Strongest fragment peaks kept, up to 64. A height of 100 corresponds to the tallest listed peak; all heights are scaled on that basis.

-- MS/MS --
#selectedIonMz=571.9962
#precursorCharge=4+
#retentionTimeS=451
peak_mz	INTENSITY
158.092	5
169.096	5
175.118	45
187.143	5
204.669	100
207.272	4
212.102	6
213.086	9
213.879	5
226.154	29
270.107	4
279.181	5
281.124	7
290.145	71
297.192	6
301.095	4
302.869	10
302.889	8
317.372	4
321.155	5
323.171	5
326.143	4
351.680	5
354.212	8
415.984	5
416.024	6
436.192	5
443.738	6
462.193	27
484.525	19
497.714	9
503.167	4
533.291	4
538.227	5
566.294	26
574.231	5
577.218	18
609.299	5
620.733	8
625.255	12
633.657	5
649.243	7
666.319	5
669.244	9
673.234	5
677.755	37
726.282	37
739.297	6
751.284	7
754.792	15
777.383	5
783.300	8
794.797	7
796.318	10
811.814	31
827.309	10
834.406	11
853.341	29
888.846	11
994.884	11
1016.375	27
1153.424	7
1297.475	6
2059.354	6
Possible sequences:
#1 APKPDGPGGGPGGSHM[Dioxidation]GGNYGDDR - 90%
PTMs: dioxidation on M16
Precursor error: -0.3 ppm
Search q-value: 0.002
Precursor neutral mass: 2283.956 Da
Order not shown by the fragments: A1-P2, P4-D5, G21-D22
Annotation: y1 = 175.12, y2 = 290.15, y4 = 462.19, y5 = 625.26, y6 = 739.30, y7 = 796.32, y8 = 853.34, y9 = 1016.38, y10 = 1153.42, y10^2+ = 577.22, y11^2+ = 620.73, y12 = 1297.48, y12^2+ = 649.24, y13^2+ = 677.76, y14^2+ = 726.28, y14^3+ = 484.53, y15^2+ = 754.79, y16^2+ = 783.30, y17^2+ = 811.81, y19^2+ = 888.85, y21^2+ = 994.88, b2 = 169.10, b3 = 297.19, b6 = 566.29, b9 = 777.38, b10 = 834.41, y1-NH3 = 158.09, y13-NH3^2+ = 669.24, b3-H2O = 279.18, b7-H2O^2+ = 323.17, b8-H2O^2+ = 351.68, internal GPG = 212.10, internal PD = 213.09, internal PK = 226.15, internal PDG = 270.11, internal HM[Dioxidation] = 301.10, internal PGGSH = 436.19

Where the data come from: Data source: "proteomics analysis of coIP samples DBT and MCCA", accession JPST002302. The sample originates from Mus musculus. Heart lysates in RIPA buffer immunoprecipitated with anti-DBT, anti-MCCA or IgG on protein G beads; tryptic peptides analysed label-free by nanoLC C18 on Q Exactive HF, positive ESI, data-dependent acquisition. Sample details: treatment: anti-MCCA antibody pull-down. Protease: trypsin. MS2 fragmentation method: HCD.